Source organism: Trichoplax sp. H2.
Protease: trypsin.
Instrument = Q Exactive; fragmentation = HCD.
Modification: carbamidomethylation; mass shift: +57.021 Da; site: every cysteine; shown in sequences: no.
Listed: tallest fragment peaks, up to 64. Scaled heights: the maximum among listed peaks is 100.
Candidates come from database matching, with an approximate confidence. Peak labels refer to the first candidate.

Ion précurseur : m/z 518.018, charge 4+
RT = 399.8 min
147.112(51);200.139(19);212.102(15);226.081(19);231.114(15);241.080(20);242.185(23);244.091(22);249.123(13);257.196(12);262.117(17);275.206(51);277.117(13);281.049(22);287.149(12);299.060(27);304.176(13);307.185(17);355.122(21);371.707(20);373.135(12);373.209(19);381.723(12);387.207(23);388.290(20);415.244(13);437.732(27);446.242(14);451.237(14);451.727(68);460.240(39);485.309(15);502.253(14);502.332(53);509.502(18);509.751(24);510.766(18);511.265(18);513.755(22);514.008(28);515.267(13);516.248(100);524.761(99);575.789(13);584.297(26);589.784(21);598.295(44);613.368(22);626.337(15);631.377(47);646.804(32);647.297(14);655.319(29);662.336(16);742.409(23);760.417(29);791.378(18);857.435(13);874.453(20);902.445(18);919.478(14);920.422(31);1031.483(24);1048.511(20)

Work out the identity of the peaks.
b8-NH3++ 516.248
b8++ 524.761
b7-NH3++ 451.727
y4 502.332
y2 275.206
y1 147.112
y5 631.377
b9++ 598.295
b7++ 460.240
b10-NH3++ 646.804
y6 760.417
b10++ 655.319
prec-NH3++++ iso1 514.008
y7++ 437.732
b8-NH3 1031.483
internal LK 242.185
b6-NH3++ 387.207
y6-H2O 742.409
internal NE 244.091
y5-H2O 613.368
prec-NH3++++ 513.755
b9-NH3++ 589.784
internal NEE-H2O 355.122
b8 1048.511
y3 388.290
y6-H2O++ 371.707
y7 874.453
internal NE-H2O 226.081
y8++ 511.265
b7-NH3 902.445
internal NF 262.117
y5-H2O++ 307.185
y4-NH3 485.309
b5-NH3 626.337
internal PN 212.102
b7-H2O++ 451.237
b7 919.478
b3-NH3 415.244
y7-NH3 857.435
internal FE-CO 249.123
internal FRPN 515.267
internal FE 277.117
internal FR 304.176
y9++ 575.789
internal NEE 373.135
y2-H2O 257.196

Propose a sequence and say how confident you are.
KFRPNFEEFNEENLKK
Probability: 99%

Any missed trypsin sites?
It contains 2, located after K1 and K15.